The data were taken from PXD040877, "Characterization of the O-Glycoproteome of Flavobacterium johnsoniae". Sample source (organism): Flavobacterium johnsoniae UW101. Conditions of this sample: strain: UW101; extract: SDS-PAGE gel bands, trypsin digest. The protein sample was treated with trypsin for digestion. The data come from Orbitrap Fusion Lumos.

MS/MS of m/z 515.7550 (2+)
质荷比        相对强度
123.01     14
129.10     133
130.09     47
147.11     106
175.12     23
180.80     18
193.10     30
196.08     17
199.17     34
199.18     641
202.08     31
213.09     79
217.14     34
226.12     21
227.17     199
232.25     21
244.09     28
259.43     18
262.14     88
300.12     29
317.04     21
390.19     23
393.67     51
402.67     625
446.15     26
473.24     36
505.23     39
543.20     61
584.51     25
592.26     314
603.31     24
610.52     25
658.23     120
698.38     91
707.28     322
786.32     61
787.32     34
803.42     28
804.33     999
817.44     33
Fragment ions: y1-H2O (129.10), y1-NH3 (130.09), y1 (147.11), a2 (199.18), int(SN) (202.08), int(PD) (213.09), b2 (227.17), int(NE) (244.09), y2 (262.14), int(PDS) (300.12), y7-H2O 2+ (393.67), y7 2+ (402.67), int(DSNE) (446.15), y4 (505.23), int(PDSNE) (543.20), y5 (592.26), int(PDSNED) (658.23), y6 (707.28), y7-H2O (786.32), y7-NH3 (787.32), y7 (804.33)
Peptide: ILPDSNEDK [0.99]
Modifications: none
Chemical formula: C43H71N11O18
Theoretical neutral mass: 1029.4979 Da
Error: -2.3 ppm
Intensity explained: 88%
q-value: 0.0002
Protein: AI-2E family transporter (Fjoh_4598, A5FB18)
Protein positions: 186-194
Precursor neutral mass: 1029.495 Da
Residues whose order the peaks leave open: N6-E7